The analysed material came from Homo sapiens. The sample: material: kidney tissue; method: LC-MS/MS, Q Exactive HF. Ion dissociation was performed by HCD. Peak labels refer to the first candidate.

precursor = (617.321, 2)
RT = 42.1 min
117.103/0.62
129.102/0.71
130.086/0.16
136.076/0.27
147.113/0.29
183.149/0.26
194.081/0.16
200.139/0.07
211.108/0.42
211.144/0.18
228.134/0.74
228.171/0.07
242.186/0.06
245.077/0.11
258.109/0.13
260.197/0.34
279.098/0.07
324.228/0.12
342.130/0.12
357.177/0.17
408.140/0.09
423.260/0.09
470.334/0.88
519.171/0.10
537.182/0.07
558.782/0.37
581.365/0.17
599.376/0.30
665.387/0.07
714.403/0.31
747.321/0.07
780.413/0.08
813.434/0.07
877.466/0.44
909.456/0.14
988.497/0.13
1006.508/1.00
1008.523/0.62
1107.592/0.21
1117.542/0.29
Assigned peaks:
y1	147.113
y2	260.197
y4	470.334
y5	599.376
y6	714.403
y7	877.466
y8	1006.508
b2	228.134
b3	357.177
y1-H2O	129.102
y1-NH3	130.086
y2-H2O	242.186
y5-H2O	581.365
y8-H2O	988.497
y9-NH3	1117.542
y9-H2O 2+	558.782
b2-NH3	211.108
a2	200.139
PI-CO internal	183.149
PI internal	211.144
DE internal	245.077
QE internal	258.109
YD internal	279.098
PIL internal	324.228
DEP internal	342.130
EYD internal	408.140
EYDE internal	537.182
Y immonium	136.076
First choice: VQEYDEPILK (99%)
PTMs: none; Elemental formula: C56H88N12O19; Monoisotopic mass: 1232.6289 Da; Bonds covered: 7 of 9; Source protein: Nucleosome assembly protein 1-like 4 (NAP1L4, Q99733); Location: 177-186; Measured neutral mass: 1232.627 Da